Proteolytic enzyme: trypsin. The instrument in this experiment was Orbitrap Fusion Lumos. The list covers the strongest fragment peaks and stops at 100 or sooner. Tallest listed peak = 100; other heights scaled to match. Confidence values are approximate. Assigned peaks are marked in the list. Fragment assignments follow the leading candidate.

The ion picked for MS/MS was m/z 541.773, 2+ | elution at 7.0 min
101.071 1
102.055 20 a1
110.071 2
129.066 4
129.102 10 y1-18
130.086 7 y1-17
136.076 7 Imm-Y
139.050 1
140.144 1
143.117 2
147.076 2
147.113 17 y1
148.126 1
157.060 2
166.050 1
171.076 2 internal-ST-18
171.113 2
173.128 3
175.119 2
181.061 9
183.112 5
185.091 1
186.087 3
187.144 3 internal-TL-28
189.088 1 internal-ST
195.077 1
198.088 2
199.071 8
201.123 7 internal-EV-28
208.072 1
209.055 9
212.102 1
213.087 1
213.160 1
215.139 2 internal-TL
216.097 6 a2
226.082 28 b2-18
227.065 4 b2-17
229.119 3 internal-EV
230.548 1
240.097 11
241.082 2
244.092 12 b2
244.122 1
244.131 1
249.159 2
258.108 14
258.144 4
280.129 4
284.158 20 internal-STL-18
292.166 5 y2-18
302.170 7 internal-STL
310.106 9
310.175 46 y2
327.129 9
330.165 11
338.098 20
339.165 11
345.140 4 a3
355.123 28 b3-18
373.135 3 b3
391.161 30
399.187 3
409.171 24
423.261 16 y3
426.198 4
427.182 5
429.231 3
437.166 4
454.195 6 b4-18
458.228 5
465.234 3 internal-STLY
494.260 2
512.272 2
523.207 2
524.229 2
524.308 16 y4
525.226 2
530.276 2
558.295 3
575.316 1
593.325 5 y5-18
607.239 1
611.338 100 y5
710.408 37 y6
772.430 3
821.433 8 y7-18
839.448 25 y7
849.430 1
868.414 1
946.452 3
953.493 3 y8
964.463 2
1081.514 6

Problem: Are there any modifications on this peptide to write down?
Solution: No modification to report.

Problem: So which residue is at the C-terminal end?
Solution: K = lysine.

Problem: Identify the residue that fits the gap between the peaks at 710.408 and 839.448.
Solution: For a gap of 129.040, the match is glutamate (E), with residue mass 129.043.

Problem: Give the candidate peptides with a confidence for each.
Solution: ENEVSTLYK
ID confidence: 0.99

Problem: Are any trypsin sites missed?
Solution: No missed sites.

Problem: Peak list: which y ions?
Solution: y1, y2, y3, y4, y5, y6, y7 and y8.

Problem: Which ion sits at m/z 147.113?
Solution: Ion: y1. m/z: 147.113. Corresponds to the last residue (K), charge 1+.

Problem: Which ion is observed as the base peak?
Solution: Peak at m/z 611.338, assigned y5: the last 5 residues (STLYK), charge 1+.